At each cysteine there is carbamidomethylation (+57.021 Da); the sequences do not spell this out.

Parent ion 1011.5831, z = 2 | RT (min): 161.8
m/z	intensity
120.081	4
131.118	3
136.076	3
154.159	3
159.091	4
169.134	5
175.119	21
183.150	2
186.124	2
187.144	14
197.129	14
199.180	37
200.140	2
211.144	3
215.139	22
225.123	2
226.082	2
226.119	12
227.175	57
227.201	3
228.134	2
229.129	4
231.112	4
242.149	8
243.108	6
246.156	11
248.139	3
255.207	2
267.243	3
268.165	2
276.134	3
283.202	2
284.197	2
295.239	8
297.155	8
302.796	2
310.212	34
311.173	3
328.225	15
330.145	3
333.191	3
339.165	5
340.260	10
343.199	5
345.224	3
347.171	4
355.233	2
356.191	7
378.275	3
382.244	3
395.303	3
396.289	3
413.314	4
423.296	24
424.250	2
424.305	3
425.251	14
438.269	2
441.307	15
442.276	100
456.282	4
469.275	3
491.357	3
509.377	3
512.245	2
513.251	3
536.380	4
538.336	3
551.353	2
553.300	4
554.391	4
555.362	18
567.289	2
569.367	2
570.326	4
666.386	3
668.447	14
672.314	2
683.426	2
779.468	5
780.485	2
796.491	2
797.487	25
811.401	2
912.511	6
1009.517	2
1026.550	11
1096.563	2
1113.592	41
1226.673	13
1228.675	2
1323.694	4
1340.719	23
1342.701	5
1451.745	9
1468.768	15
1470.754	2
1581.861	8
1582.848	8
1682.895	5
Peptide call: LLLTLQNLSNDELLPVAR
P(correct): 0.99
Theoretical neutral mass: 2021.1521 Da | Precursor error: -0.2 ppm | Explained intensity: 80% | Backbone bonds with an ion: 16 of 17 | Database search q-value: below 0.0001 | Protein: Phosphoenolpyruvate carboxylase (ppc, B4F183) | Residues: 56-73 | Measured neutral mass: 2021.152 Da
Assigned peaks:
mz,ion
169.13,PV-CO internal
175.12,y1
183.15,LP-CO internal
187.14,LT-CO internal
197.13,PV internal
199.18,a2
200.14,NL-CO internal
211.14,LP internal
215.14,LT internal
227.18,b2
228.13,NL internal
229.13,y2-NH3
242.15,LQ internal
243.11,QN internal
246.16,y2
268.17,PVA internal
310.21,LPV internal
328.23,LLT internal
340.26,b3
343.20,TLQ internal
345.22,y3
356.19,LQN internal
413.31,a4
423.30,b4-H2O
425.25,y4-NH3
441.31,b4
442.28,y4
456.28,LTLQ internal
469.28,LQNL internal
536.38,b5-H2O
538.34,y5-NH3
554.39,b5
555.36,y5
668.45,y6
779.47,b7-NH3
796.49,b7
797.49,y7
912.51,y8
1026.55,y9
1096.56,y10-NH3
1113.59,y10
1226.67,y11
1323.69,y12-NH3
1340.72,y12
1451.75,y13-NH3
1468.77,y13
1581.86,y14
1682.90,y15

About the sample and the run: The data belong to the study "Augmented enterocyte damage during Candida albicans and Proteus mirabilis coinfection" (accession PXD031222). Organisms in this study: Candida albicans and Proteus mirabilis HI4320. Experimental condition: strain: HI4320; medium: KBM cell culture medium; treatment: none (unconditioned medium); time: 5 h. Proteins were subjected to digestion with trypsin. MS/MS acquired on Q Exactive HF.